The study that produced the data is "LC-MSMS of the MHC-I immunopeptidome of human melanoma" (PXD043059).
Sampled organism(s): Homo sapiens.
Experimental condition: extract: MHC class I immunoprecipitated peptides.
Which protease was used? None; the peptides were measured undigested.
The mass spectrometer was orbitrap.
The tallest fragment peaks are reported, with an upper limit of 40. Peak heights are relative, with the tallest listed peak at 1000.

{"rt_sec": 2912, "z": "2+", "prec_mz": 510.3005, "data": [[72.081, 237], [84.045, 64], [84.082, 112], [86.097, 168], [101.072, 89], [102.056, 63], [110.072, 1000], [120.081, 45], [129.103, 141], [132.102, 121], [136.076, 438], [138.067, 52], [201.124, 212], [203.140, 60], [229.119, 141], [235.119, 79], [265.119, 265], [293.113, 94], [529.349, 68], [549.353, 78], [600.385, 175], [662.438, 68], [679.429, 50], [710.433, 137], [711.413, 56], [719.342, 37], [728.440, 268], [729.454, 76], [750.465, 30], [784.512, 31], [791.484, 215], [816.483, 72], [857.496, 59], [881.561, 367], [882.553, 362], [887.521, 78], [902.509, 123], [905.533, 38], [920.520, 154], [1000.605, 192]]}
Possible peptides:
  VEEIFRKV (very strong, 99%)
Mods: none; Error: +5.2 ppm; Bond coverage: 5 of 7; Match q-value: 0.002; Protein match: Caspase-1 (CASP1, P29466); Location: 366-373; Protein's organism: Homo sapiens; Measured neutral mass: 1018.586 Da
Ion assignments: 72.081 = imm(V); 84.045 = imm(E-H2O); 84.082 = imm(K-NH3); 86.097 = imm(L/I); 102.056 = imm(E); 120.081 = imm(F); 201.124 = a2; 229.119 = b2; 549.353 = y4; 662.438 = y5; 791.484 = y6; 902.509 = b7; 920.520 = y7
Apparently also in the isolation window: HPIRVVNAL, charge 2, m/z 509.81; its peaks: 132.102 = y1; 203.140 = y2; 235.119 = b2; 784.512 = y7; 816.483 = b7; 881.561 = y8; 887.521 = b8